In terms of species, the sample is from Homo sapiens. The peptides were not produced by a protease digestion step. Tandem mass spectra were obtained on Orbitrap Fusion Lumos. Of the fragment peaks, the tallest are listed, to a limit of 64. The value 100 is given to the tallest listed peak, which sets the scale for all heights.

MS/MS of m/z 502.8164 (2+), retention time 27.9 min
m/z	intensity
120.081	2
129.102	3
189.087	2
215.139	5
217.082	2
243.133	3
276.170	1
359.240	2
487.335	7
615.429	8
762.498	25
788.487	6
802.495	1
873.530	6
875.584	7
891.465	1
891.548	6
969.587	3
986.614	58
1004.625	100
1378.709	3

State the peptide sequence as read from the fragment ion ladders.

The precursor at m/z 502.8164 with charge 2+ has a neutral mass of 1003.618 Da.

y-ion ladder, read starting at the C-terminus, from H2O plus a proton (19.018):
y 359.240: +340.222 = a stretch that the mass alone does not identify
y 487.335: +128.095 = K
y 615.429: +128.094 = K
y 762.498: +147.069 = F
y 875.584: +113.086 = L/I
MH+ minus the last y ion: 129.04 = E

b ladder as read from the N-terminus, with a proton (1.007) as the base:
b2 243.133: +242.126 = a gap that may be E + L/I, or K + N (this step gives no order)
b 802.495: +559.362 = a stretch that the mass alone does not identify
b 873.530: +71.035 = A
From the last b ion to the whole peptide (MH+, less water): 113.08 = L/I

b 802.495 plus y 359.240 differs from the neutral mass plus two protons by 156.10 = R

Peptide match ELFKKRAL; calc. mass 1003.618 Da. The mass differences alone cannot distinguish L from I.

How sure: 0.99
What each peak is: 120.081 (imm(F)) | 215.139 (a2) | 243.133 (b2) | 359.240 (y3) | 487.335 (y4) | 615.429 (y5) | 762.498 (y6) | 802.495 (b6) | 873.530 (b7) | 875.584 (y7) | 1004.625 (p)